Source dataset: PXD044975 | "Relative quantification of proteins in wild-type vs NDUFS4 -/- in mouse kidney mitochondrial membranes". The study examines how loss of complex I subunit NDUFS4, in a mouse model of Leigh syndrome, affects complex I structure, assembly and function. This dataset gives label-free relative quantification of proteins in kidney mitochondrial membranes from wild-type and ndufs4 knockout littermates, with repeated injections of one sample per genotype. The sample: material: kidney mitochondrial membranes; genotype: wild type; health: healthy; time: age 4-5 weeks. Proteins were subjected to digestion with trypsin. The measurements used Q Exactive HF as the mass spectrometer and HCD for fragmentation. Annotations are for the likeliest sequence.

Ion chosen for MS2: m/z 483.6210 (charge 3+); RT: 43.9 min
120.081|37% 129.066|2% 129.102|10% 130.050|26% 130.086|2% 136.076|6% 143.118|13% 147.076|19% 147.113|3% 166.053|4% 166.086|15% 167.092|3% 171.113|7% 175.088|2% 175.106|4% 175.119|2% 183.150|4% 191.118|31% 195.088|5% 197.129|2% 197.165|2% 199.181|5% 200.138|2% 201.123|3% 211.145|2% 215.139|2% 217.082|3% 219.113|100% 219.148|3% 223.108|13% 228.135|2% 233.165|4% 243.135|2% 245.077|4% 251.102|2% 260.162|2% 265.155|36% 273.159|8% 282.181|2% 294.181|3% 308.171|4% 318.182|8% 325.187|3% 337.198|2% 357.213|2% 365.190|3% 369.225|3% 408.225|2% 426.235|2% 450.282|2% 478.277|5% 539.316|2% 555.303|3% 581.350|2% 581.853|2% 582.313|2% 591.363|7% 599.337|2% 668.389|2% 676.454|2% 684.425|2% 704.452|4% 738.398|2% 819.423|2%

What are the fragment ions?
y1 +Q at 147.08, y2 +L at 260.16, b2 +GI at 171.11, b3 +G at 228.14, b4 +H at 365.19, b5 +L at 478.28, b6 +L at 591.36, b7 +L at 704.45, y1-H2O at 129.07, y1-NH3 at 130.05, y2-NH3 at 243.14, a2 at 143.12, a3 at 200.14, a4 at 337.20, a5 at 450.28, a7 at 676.45

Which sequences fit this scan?
GIGHLLLKDELLQ
Confidence: secure
Could also be: none found